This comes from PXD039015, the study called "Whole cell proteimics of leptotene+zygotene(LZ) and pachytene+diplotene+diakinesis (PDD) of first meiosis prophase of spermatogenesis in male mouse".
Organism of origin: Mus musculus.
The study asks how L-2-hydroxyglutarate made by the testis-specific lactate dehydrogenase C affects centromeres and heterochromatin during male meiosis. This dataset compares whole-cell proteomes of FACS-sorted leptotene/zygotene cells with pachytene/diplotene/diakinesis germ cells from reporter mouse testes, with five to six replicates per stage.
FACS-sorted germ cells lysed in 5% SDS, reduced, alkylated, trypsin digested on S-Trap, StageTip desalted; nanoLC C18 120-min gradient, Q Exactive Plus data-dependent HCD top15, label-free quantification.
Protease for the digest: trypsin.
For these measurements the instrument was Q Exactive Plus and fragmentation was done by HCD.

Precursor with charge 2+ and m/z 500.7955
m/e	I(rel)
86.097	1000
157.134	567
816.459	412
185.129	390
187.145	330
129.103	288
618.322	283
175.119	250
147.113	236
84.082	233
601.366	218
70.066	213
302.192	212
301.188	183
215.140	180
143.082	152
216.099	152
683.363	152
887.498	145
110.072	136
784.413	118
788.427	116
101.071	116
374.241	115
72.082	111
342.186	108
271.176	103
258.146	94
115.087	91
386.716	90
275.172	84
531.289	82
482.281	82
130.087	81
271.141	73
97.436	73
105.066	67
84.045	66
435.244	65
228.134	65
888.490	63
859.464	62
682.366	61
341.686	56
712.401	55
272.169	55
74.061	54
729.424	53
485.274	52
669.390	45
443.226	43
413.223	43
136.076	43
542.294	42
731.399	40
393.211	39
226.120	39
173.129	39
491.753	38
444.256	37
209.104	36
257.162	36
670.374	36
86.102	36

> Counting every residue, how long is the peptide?
Residue count: 9.

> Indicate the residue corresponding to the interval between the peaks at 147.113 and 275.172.
The difference is 128.059, which corresponds to glutamine (Q), residue mass 128.059.

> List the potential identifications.
LASQVQVQK 0.99

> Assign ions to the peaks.
y1 147.113
y2 275.172
y3 374.241
y5 601.366
y5^2+ 301.188
y6 729.424
y7 816.459
y8 887.498
y8^2+ 444.256
b2 185.129
y1-H2O 129.103
y1-NH3 130.087
y2-H2O 257.162
y2-NH3 258.146
y4-NH3 485.274
y6-NH3 712.401
y8-H2O^2+ 435.244
a2 157.134
internal SQ 216.099
internal QV 228.134
internal SQVQ 443.226
V immonium 72.082
Q-NH3 immonium 84.045
K-NH3 immonium 84.082
L/I immonium 86.097
Q immonium 101.071

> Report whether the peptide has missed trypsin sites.
None present.

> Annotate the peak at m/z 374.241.
The ion at m/z 374.241 is y3, corresponding to the last 3 residues (VQK), charge 1+.

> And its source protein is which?
Exosome complex component 10 (Exosc10, P56960), residues 726 to 734.